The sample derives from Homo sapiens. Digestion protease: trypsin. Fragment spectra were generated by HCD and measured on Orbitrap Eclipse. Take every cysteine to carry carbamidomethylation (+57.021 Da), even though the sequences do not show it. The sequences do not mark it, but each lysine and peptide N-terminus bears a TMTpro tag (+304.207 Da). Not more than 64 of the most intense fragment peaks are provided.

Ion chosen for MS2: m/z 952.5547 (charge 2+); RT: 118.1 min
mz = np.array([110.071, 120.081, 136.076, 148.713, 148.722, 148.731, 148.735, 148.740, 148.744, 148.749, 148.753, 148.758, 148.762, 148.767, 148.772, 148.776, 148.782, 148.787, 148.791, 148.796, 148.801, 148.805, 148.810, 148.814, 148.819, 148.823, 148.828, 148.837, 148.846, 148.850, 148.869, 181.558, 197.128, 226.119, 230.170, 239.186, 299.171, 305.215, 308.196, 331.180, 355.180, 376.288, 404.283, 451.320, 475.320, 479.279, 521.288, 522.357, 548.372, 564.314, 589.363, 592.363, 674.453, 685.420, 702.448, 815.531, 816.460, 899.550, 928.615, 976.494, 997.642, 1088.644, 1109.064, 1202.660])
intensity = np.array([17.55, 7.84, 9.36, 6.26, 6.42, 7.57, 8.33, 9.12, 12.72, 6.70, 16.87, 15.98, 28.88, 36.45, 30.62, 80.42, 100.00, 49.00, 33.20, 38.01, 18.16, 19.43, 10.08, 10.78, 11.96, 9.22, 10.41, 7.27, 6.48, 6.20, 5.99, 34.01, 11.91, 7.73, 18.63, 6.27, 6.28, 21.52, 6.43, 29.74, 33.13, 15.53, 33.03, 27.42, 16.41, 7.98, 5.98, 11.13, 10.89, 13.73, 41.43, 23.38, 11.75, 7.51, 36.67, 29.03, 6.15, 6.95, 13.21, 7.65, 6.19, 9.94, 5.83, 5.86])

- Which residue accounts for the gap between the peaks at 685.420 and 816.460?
  The residue mass of methionine (M) is 131.040, which matches the gap of 131.040.

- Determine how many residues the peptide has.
  The peptide is 11 residues long.

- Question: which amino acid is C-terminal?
  Lysine (K)

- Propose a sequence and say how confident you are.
  VANLLLCMYAK 0.99

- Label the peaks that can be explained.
  136.076 imm(Y) | 299.171 internal ANL | 305.215 cleaved tag | 376.288 a1 | 404.283 b1 | 451.320 y1 | 475.320 b2 | 522.357 y2 | 589.363 b3 | 674.453 a4 | 685.420 y3 | 702.448 b4 | 815.531 b5 | 816.460 y4 | 928.615 b6 | 976.494 y5 | 1088.644 b7 | 1202.660 y7